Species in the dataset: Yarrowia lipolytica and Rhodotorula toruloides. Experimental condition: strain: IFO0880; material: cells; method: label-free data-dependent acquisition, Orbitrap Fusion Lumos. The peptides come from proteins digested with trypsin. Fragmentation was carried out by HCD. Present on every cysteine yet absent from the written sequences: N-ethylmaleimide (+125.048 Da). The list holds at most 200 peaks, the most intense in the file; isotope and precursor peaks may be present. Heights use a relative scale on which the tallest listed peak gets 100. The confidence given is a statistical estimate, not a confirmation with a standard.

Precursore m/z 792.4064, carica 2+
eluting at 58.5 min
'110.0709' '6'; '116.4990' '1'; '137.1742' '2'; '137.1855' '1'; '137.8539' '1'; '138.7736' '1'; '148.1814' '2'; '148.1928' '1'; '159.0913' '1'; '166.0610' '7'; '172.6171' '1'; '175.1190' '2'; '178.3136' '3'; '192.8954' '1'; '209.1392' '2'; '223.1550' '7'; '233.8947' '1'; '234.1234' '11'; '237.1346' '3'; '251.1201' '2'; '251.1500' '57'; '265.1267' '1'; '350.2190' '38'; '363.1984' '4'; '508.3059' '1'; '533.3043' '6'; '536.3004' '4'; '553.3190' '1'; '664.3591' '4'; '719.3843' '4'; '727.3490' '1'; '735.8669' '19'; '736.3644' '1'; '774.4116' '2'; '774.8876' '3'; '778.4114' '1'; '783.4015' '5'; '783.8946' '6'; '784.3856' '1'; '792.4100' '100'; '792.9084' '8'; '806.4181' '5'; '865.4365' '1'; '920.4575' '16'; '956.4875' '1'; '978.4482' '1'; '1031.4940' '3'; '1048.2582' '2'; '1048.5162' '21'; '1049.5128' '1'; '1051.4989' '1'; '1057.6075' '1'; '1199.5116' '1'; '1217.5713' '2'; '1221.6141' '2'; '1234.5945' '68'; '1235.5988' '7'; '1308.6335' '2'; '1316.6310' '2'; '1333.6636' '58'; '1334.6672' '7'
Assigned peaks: 110.0709 imm H, 159.0913 imm W, 175.1190 y1, 209.1392 int. HV-CO, 223.1550 a2, 237.1346 int. HV, 251.1500 b2, 350.2190 b3, 363.1984 y3, 508.3059 a4, 533.3043 y5, 536.3004 b4, 664.3591 b5, 719.3843 y6, 727.3490 y12-NH3^2, 735.8669 y12^2, 736.3644 y12^2 isotope, 783.4015 parent-H2O^2, 783.8946 parent-NH3^2, 792.4100 parent^2, 792.9084 parent^2 isotope, 806.4181 y7, 865.4365 b7, 920.4575 y8, 1031.4940 y9-NH3, 1048.5162 y9, 1049.5128 y9 isotope, 1217.5713 y10-NH3, 1221.6141 b10, 1234.5945 y10, 1235.5988 y10 isotope, 1316.6310 y11-NH3, 1333.6636 y11, 1334.6672 y11 isotope
Suggested sequence: LHVWQNSWGLSTR
Conf.: 99%
Elemental formula: C72H106N22O19; Calculated monoisotopic mass: 1582.8005 Da; Share of listed intensity explained: 90%; Neutral mass: 1582.798 Da; Residues the ladder does not order: G9-L10, S11-T12